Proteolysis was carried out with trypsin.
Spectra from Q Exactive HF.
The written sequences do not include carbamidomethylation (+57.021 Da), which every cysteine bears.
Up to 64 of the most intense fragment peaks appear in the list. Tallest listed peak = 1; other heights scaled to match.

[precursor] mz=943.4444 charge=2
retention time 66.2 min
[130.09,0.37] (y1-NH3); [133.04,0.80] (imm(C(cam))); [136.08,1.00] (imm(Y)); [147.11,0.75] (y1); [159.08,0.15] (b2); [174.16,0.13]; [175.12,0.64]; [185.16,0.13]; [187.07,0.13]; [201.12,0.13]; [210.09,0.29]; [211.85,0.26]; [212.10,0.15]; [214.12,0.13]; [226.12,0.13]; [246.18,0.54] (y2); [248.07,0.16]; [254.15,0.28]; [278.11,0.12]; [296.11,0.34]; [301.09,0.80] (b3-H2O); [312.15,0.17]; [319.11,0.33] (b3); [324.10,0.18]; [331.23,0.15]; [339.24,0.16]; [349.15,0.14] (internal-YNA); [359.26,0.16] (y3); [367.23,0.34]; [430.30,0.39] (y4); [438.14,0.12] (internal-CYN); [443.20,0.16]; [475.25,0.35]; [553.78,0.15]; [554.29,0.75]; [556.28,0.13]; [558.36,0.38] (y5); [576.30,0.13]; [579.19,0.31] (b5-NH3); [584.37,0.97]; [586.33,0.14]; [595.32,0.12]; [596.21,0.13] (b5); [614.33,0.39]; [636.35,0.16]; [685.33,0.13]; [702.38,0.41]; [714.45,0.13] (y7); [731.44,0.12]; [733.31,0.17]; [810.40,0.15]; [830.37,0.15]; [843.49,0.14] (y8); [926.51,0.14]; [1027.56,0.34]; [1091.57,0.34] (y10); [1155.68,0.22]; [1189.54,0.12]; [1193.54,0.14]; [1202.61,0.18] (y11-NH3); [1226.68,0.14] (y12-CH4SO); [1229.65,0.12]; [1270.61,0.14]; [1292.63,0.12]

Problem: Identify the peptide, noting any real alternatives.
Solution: ASCYNAQTM(+15.99)EGVQALVK
Probability correct: 0.99

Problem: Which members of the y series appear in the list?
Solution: y1, y2, y3, y4, y5, y7, y8 and y10.